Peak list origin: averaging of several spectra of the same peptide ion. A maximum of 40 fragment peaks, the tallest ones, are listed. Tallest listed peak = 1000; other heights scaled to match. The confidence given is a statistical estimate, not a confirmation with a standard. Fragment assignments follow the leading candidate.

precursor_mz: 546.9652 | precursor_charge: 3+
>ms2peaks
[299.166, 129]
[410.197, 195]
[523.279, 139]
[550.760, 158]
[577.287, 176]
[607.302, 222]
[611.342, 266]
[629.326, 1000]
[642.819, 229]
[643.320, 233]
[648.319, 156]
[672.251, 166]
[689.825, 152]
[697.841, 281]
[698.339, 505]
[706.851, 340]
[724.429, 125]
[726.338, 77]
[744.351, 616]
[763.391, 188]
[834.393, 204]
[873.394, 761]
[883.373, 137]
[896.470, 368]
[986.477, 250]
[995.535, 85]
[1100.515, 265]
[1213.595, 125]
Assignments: int. ALN at 299.17; y9++ at 550.76; y10++ at 607.30; y5 at 629.33; y11++ at 642.82; y11++ M+1 at 643.32; y12-H2O++ at 697.84; y12-NH3++ at 698.34; y12++ at 706.85; y6-H2O at 726.34; y6 at 744.35; y13++ at 763.39; y7 at 873.39; y8 at 986.48; y9 at 1100.52; y10 at 1213.60
Peptide matches:
1. LLQALNIEDPDNKR [99%]
Molecular formula: C70H119N21O24; Share of listed intensity explained: 71%; Backbone bonds with an ion: 9 of 13

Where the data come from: Organism of origin: Zea mays. The fragments were produced by CID.